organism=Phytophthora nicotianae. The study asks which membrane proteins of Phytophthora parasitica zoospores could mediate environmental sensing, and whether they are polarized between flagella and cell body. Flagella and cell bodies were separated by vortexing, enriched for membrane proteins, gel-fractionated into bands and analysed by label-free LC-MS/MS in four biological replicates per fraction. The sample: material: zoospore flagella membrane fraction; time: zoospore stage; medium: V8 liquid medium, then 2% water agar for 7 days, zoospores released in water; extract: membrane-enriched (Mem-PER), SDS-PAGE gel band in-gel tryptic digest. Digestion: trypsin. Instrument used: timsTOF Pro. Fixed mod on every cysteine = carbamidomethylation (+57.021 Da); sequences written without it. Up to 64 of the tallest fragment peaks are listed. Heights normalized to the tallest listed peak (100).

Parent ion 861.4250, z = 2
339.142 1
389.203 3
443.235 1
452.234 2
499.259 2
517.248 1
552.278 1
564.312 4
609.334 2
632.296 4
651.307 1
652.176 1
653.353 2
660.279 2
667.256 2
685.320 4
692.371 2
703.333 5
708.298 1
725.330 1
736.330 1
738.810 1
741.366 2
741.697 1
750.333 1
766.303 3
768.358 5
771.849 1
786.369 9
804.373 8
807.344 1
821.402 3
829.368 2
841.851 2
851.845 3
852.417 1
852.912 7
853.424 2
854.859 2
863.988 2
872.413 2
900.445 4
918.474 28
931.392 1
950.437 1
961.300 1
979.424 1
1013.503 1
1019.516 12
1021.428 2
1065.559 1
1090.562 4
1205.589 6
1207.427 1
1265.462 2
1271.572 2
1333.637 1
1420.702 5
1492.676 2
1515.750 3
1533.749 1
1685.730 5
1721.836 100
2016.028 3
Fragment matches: 389.203 is b4+, 499.259 is b5-H2O+, 564.312 is y4+, 632.296 is b6+, 685.320 is b7-H2O+, 692.371 is y5+, 703.333 is b7+, 786.369 is b8-H2O+, 804.373 is b8+, 821.402 is y6+, 852.417 is parent-H2O++, 852.912 is parent-NH3++, 900.445 is y7-H2O+, 918.474 is y7+, 1019.516 is y8+, 1090.562 is y9+, 1205.589 is y10+, 1333.637 is y11+, 1515.750 is y13-H2O+, 1533.749 is y13+, 1721.836 is parent+
Suggested sequence: TSLSQDATPEQLFER
Confidence in the match: almost certain
Modified residues: none
Calculated mass: 1720.8268 Da
Precursor mass error: +5.0 ppm
Bonds covered: 9 of 14
Stretches of unproven order: T1-S2, L3-S4, L12-R15